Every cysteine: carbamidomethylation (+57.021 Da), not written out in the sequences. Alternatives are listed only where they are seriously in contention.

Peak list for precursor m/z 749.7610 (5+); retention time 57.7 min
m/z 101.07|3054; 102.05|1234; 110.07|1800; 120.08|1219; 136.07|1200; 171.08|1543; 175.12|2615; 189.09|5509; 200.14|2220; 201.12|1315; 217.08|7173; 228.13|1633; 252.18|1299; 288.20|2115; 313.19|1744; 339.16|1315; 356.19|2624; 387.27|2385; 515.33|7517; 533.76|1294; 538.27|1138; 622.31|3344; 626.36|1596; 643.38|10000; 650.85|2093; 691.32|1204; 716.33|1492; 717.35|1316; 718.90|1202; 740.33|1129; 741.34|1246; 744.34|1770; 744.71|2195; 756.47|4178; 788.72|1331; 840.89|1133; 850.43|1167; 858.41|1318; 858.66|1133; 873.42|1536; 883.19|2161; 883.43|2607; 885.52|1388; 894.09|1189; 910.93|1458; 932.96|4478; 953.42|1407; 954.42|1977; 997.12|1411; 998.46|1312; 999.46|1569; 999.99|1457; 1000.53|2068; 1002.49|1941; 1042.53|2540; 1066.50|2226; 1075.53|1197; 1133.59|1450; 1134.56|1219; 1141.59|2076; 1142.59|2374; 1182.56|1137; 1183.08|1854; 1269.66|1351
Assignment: SEVEEGHGKLPSMPAAEEMHKNVEQDELQQVIR (confidence 90%)
Modifications: none
Molecular formula: C157H254N46O56S2
Calculated mass: 3743.7883 Da
Precursor error: -5.3 ppm
Intensity explained: 50%
Source protein: Protein ITPRID2 (ITPRID2, P28290)
Residues: 1192-1224
Order not fixed by the main ion series: S1-E2, V3-K9, P11-M13, P14-Q25
Fragment ions:
643.38: y5
515.33: y4
217.08: b2
189.09: a2
756.47: y6
101.07: immonium Q
356.19: internal QQV
175.12: y1
387.27: y3
1066.50: b10
200.14: internal QV-CO
288.20: y2
1000.53: y8
110.07: immonium H
228.13: internal QV
626.36: y5-NH3
997.12: b27 3+
953.42: b9
885.52: y7
788.72: y20 3+
533.76: b10 2+
102.05: immonium E
691.32: b13 2+

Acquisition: The sample analysed here came from Homo sapiens. Sample conditions: extract: whole proteome; method: triplex SILAC (light/medium/heavy), basic reversed-phase fractionation, Q Exactive; silac mix: light lenalidomide 1 uM, medium lenalidomide 10 uM, heavy DMSO; fraction: 22. Protease for the digest: trypsin. How were the ions fragmented? By HCD.